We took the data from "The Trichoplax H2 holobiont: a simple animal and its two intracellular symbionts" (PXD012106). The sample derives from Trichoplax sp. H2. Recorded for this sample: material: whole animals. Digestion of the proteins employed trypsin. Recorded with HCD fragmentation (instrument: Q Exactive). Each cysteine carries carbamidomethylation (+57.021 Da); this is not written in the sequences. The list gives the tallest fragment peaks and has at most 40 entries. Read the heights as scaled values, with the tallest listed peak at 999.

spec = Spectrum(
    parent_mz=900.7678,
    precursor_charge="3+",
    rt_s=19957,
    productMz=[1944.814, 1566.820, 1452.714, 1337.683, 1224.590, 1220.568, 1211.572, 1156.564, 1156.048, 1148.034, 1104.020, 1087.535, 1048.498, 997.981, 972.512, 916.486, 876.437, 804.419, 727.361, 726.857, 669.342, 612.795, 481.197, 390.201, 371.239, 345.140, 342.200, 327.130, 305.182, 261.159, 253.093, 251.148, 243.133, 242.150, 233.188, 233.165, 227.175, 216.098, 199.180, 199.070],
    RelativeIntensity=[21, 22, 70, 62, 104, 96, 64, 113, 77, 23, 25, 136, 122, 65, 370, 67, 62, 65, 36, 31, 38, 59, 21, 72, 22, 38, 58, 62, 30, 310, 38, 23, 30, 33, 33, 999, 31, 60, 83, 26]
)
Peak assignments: 804.419 is y7; 972.512 is y9 +PA; 1087.535 is y10 +D; 1224.590 is y11 +H; 612.795 is y11²⁺; 1337.683 is y12 +I; 669.342 is y12²⁺; 1452.714 is y13 +D; 726.857 is y13²⁺; 876.437 is y15²⁺ +WI; 997.981 is y17²⁺ +NE; 1048.498 is y18²⁺ +T; 1156.048 is y20²⁺ +SQ; 1220.568 is y21²⁺ +E; 261.159 is b2 +FI; 390.201 is b3 +E; 1104.020 is y19-NH3²⁺; 233.165 is a2; 216.098 is internal-SQ; 243.133 is internal-IE; 251.148 is internal-IH; 253.093 is internal-HD; 327.130 is internal-ESQ-H2O; 342.200 is internal-IDI; 345.140 is internal-ESQ; 727.361 is y13²⁺ iso1
Putative IDs:
* FIESQTNEWIDIHDPATNEVVSR 0.99
Modifications: none
Chemical formula: C118H178N32O41
Precursor mass error: -0.4 ppm
Matched intensity: 84%
Bonds covered: 11 of 22
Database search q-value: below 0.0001
Protein: methylmalonate-semialdehyde dehydrogenase (CoA acylating) (TRIADDRAFT_36962, B3RL88)
Precursor neutral mass: 2699.282 Da